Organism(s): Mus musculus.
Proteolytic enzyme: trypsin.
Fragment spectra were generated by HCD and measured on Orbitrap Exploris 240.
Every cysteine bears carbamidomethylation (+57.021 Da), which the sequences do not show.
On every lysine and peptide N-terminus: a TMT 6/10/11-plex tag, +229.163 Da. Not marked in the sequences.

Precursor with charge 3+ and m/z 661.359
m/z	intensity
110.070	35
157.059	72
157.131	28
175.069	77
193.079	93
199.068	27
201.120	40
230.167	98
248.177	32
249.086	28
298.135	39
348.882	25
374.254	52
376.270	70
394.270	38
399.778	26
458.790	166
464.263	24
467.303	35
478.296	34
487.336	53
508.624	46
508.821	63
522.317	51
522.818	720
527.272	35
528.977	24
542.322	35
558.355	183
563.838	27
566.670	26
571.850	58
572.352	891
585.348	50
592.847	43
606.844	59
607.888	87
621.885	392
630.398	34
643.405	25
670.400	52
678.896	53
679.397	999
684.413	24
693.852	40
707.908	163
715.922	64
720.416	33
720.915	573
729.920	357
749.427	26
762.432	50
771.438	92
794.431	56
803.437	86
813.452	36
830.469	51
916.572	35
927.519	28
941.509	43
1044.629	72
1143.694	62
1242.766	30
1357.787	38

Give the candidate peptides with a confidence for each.
SKLEQVVDTM[+15.9949]ALSS (confident)

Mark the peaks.
679.397 -> b(8)++, 572.352 -> b(6)++, 522.818 -> b(5)++, 720.915 -> b(9)-H2O++, 621.885 -> b(7)++, 729.920 -> b(9)++, 458.790 -> b(4)++, 230.167 -> whole tag, 193.079 -> y(2)+, 803.437 -> b(10)++, 175.069 -> y(2)-H2O+, 1044.629 -> b(5)+, 1143.694 -> b(6)+, 794.431 -> b(10)-H2O++, 201.120 -> internal-LS, 394.270 -> b(3)++, 1357.787 -> b(8)+, 916.572 -> b(4)+, 1242.766 -> b(7)+, 249.086 -> internal-TM[+15.9949], 563.838 -> b(6)-NH3++

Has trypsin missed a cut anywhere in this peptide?
1 in total, after K2.

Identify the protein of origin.
Plexin-A1 (Plxna1, P70206), residues 1881 to 1894.

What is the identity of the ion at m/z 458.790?
Peak at m/z 458.790, assigned b(4)++: the first 4 residues (SKLE), charge 2+.